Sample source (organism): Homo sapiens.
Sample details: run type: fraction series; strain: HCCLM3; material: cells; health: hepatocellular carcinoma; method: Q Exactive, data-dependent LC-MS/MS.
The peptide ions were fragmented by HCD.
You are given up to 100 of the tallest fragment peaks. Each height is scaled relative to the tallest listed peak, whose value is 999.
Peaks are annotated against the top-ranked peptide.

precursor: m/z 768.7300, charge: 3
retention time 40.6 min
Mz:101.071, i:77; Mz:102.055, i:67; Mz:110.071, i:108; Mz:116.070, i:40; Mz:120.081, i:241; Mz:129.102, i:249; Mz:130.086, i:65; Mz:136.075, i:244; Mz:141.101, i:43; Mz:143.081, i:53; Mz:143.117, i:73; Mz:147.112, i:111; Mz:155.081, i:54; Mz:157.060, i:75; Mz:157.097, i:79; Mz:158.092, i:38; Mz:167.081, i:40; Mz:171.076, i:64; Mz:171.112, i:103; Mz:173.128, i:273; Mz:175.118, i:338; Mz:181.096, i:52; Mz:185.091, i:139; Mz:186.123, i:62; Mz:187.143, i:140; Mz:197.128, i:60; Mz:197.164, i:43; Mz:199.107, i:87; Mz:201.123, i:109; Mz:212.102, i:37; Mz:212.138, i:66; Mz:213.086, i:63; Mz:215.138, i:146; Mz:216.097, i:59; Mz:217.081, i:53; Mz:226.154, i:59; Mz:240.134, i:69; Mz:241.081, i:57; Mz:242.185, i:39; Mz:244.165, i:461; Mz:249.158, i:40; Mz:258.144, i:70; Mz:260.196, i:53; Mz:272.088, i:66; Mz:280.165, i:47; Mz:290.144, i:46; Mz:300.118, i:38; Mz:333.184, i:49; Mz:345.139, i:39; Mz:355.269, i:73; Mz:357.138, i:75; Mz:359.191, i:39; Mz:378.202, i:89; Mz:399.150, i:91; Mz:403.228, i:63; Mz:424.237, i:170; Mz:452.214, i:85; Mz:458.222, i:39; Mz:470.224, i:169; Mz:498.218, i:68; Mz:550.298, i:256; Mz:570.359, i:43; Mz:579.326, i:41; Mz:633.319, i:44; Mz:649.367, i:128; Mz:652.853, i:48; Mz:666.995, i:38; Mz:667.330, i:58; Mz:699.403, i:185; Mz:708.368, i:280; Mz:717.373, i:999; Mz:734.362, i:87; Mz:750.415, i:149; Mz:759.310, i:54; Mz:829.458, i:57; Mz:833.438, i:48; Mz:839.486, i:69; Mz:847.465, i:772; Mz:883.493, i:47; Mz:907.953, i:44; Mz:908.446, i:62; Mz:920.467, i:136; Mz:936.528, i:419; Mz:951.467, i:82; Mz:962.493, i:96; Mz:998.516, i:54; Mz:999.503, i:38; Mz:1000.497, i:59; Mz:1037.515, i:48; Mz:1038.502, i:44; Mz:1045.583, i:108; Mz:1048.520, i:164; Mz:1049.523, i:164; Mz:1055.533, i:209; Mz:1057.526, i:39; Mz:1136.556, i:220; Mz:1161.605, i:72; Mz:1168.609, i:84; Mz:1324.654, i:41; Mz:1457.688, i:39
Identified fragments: 101.07 = imm(Q), 102.06 = imm(E), 120.08 = imm(F), 158.09 = y1-NH3, 175.12 = y1, 240.13 = internal GIS-H2O, 242.19 = b2, 258.14 = internal GIS, 290.14 = y2, 300.12 = internal PSN[Deamidated], 345.14 = internal SQE, 355.27 = b3, 357.14 = internal PSN[Deamidated]G, 403.23 = y3, 424.24 = y7 2+, 458.22 = internal LSQE, 470.22 = internal PSN[Deamidated]GI, 550.30 = y4, 570.36 = b5, 649.37 = y5, 699.40 = b6, 750.42 = y6, 829.46 = y7-H2O, 847.47 = y7, 883.49 = b8, 951.47 = b18 2+, 962.49 = y8, 998.52 = b9, 999.50 = b19-NH3 2+, 1037.52 = b10-H2O, 1038.50 = b10-NH3, 1049.52 = y9, 1055.53 = b10, 1136.56 = y10, 1168.61 = b11
What it could be:
* KLLSQEPSN[Deamidated]GISSDPTVFLDR 99%
Formula: C100H162N26O36
Precursor mass error: +1.6 ppm
Intensity explained: 38%
Protein match: Transportin-3 (TNPO3, Q9Y5L0)
Protein positions: 594-614
Neutral mass: 2303.168 Da